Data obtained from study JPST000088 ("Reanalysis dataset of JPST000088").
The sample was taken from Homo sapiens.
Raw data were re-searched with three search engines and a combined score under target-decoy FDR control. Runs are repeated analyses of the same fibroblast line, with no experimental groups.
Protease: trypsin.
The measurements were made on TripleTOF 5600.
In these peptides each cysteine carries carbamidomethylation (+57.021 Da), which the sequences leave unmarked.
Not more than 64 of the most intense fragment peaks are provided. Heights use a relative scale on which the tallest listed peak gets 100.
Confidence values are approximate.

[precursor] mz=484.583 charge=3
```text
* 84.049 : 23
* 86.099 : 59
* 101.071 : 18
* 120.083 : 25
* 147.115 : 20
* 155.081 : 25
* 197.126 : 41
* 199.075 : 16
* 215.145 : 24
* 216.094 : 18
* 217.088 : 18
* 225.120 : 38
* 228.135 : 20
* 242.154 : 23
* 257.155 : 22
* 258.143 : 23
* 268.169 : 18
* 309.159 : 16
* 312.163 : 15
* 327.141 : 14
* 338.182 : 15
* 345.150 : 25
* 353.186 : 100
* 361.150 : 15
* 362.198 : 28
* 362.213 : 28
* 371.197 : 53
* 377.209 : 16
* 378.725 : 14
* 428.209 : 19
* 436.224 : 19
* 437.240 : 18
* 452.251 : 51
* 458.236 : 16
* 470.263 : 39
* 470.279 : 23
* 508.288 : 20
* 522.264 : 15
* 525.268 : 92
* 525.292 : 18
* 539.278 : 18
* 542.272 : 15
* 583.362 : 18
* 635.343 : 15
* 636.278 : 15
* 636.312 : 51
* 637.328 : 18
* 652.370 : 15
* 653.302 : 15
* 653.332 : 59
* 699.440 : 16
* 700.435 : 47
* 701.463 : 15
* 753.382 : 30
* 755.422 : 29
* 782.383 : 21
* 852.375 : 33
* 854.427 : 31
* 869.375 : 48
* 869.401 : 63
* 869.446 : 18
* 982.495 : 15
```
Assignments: 147.115: y1, 362.198: y3, 525.268: y4, 653.332: y5, 782.383: y6, 869.401: y7, 982.495: y8, 371.197: b3, 470.263: b4, 258.143: y2-NH3, 636.312: y5-NH3, 852.375: y7-NH3, 225.120: b2-H2O, 353.186: b3-H2O, 452.251: b4-H2O, 652.370: b6-H2O, 215.145: a2, 228.135: QV internal, 242.154: LQ internal, 86.099: imm. L/I, 101.071: imm. Q
ID: ELQVLSEQYSQK
Confidence in the match: firm, 99%
Could also be: none in contention
PTMs: none
Calculated mass: 1450.7304 Da
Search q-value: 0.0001
Residues whose order the peaks leave open: E1-Q3, S10-Q11